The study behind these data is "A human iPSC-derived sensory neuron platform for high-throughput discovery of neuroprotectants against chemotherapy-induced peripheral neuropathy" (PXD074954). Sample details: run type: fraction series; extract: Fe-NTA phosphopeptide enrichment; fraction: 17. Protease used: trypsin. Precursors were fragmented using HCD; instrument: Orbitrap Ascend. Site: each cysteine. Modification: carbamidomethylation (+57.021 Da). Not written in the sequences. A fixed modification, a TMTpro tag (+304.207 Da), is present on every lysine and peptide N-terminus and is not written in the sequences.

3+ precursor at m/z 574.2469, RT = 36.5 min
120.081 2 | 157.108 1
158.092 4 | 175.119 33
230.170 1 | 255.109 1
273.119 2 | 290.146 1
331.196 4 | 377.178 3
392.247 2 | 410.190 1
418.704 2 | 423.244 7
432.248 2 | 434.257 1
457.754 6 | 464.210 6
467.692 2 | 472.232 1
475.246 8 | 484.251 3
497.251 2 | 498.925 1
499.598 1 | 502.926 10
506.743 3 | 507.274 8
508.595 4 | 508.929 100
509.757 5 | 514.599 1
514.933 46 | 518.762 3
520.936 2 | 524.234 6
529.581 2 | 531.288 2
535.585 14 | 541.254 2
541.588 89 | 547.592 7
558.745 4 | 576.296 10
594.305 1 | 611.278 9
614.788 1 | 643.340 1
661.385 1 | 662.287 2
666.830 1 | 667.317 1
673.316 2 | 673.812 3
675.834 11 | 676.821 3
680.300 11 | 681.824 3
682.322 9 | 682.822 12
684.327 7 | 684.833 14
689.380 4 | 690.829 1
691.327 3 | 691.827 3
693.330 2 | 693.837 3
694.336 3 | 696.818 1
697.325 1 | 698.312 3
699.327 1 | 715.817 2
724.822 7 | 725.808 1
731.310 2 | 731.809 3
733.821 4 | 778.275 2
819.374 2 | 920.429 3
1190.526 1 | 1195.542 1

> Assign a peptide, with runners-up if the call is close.
SDS[Phospho]LRS[Phospho]FSSDR, 0.99

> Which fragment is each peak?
{"F immonium": 120.08, "y1-H2O": 157.11, "y1-NH3": 158.09, "y1": 175.12, "y2-NH3": 273.12, "y2": 290.15, "y3": 377.18, "b1": 392.25, "y7-H3PO4^2": 418.70, "b5-H3PO4^2": 423.24, "y4": 464.21, "y7^2": 467.69, "b5^2": 472.23, "y8-H3PO4^2": 475.25, "b6-H3PO4^2": 506.74, "b2": 507.27, "y8^2": 524.23, "parent-H3PO4^3": 541.59, "y9-H3PO4^2": 558.75, "b3-H3PO4": 576.30, "y5": 611.28, "y6-H3PO4": 680.30, "b4-H3PO4": 689.38, "b10-H3PO4^2": 724.82, "y6": 778.28}